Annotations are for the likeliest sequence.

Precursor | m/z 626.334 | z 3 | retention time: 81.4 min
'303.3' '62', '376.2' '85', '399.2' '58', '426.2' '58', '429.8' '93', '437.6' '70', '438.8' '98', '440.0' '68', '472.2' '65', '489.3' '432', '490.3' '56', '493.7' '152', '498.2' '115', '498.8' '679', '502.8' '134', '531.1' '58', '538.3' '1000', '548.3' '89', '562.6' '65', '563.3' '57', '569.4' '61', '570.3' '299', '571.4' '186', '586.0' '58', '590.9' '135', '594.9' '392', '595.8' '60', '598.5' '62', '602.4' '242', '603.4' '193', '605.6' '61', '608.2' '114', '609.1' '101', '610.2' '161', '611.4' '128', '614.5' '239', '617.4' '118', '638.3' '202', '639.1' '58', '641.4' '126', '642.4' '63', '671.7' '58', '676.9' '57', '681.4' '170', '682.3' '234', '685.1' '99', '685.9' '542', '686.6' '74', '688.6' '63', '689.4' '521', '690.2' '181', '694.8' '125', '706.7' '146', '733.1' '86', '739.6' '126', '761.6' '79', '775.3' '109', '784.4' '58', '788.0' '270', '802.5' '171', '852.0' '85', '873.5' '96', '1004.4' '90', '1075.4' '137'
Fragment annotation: y2 +QR (303.3), y3 +W (489.3), y4 +L (602.4), y5 +S (689.4), y6 +L (802.5), y7 +A (873.5), b5 (775.3), b7 +TQ (1004.4), b7++ (502.8), b8 +A (1075.4), b8++ (538.3), b9++ +L (594.9), b12++ +SLW (788.0), b13++ +Q (852.0), y6-H2O (784.4), b11-H2O++ (685.9), b10++ or y11++ (638.3), y3 M+1 (490.3)
Top candidate: [+229.1629]-LEMGDTQALSLWQR - very high
Molecular formula: C79[13C]4H134N21[15N]O25S; Calculated monoisotopic mass: 1875.9716 Da; Share of listed intensity explained: 45%; Backbone bonds with an ion: 8 of 13; Protein match: Probable arginine--tRNA ligase, mitochondrial (Rars2, Q3U186); Protein positions: 230-243; Organism: Mus musculus; Neutral mass: 1875.980 Da; Order not fixed by the main ion series: L1-D5, T6-Q7

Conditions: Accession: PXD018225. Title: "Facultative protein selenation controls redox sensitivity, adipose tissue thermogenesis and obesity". The biological material was derived from Mus musculus. Digest: trypsin. Acquisition details: instrument LTQ Orbitrap Velos, fragmentation CID. Fragments were measured at unit resolution, so match them within 0.5 m/z.